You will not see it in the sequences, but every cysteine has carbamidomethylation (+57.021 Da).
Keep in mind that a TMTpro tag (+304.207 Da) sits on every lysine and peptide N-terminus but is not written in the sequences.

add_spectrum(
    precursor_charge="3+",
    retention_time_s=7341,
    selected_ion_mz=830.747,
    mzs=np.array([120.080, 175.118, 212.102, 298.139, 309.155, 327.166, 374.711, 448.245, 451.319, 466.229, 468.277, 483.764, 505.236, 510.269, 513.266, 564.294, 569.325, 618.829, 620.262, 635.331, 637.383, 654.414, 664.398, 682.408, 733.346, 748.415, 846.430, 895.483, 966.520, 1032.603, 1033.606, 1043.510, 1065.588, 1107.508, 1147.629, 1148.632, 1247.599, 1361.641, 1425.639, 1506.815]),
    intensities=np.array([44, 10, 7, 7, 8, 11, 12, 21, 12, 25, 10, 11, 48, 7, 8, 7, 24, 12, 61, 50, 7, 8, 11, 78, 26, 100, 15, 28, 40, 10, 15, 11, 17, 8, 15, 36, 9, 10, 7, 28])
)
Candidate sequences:
1. GDSALFAVNGFNM(ox)LIN(deam)GGSER (confidence 99%)
Modified residues: oxidation on M13 and deamidation on N16
Chemical formula: C101[13C]7H169N27[15N]2O36S
Theoretical neutral mass: 2489.2181 Da
Share of listed intensity explained: 56%
Cleavages seen: 12 of 20
Protein: Microtubule-associated protein 1B (MAP1B, P46821)
Location: 270-290
What each peak is: immonium F at 120.080, y1 at 175.118, y5 at 505.236, b3 at 564.294, y6 at 620.262, b4 at 635.331, y7 at 733.346, b5 at 748.415, y8 at 846.430, b6 at 895.483, b7 at 966.520, y10-64 at 1043.510, b8 at 1065.588, y10 at 1107.508, y12-64 at 1247.599, y13-64 at 1361.641, y13 at 1425.639

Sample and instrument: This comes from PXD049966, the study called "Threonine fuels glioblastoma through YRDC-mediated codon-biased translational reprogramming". Sample species: Homo sapiens. Recorded for this sample: strain: GSC456; material: glioblastoma stem cells; health: glioblastoma; fraction: 04. Protein digestion was performed with trypsin. Mass spectrometer: Orbitrap Fusion Lumos. Fragmentation method: HCD.